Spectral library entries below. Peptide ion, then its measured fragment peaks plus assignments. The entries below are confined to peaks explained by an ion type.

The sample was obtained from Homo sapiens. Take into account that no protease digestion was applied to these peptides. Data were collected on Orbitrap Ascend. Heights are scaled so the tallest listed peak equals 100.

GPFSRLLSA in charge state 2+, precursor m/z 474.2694
'120.081','12' <immonium F>
'127.087','27' <a2>
'155.082','7' <b2>
'159.077','3' <y2-H2O>
'173.129','3' <LS-CO internal>
'177.087','38' <y2>
'201.124','3' <LS internal>
'329.687','3' <b6^2+>
'377.225','2' <b7-H2O^2+>
'545.284','20' <b5>
'559.359','7' <y5>
'630.375','10' <a6>
'646.389','55' <y6>
'658.369','28' <b6>
'743.457','68' <a7>
'771.452','77' <b7>
'775.450','6' <y7-H2O>
'793.457','100' <y7>
'840.473','5' <b8-H2O>
'858.481','8' <b8>
'890.512','17' <y8>
Match probability: 99%

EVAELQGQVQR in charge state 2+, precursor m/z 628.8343
'175.119','20' <y1>
'201.088','28' <AE internal>
'201.123','47' <a2>
'211.109','5' <b2-H2O>
'229.119','13' <b2>
'242.150','11' <LQ internal>
'282.145','11' <b3-H2O>
'303.179','10' <y2>
'402.246','6' <y3>
'411.188','19' <b4-H2O>
'429.199','8' <b4>
'524.271','6' <b5-H2O>
'587.327','100' <y5>
'698.354','6' <y6-NH3>
'715.385','82' <y6>
'828.473','68' <y7>
'957.511','39' <y8>
'1028.545','83' <y9>
Match probability: 99%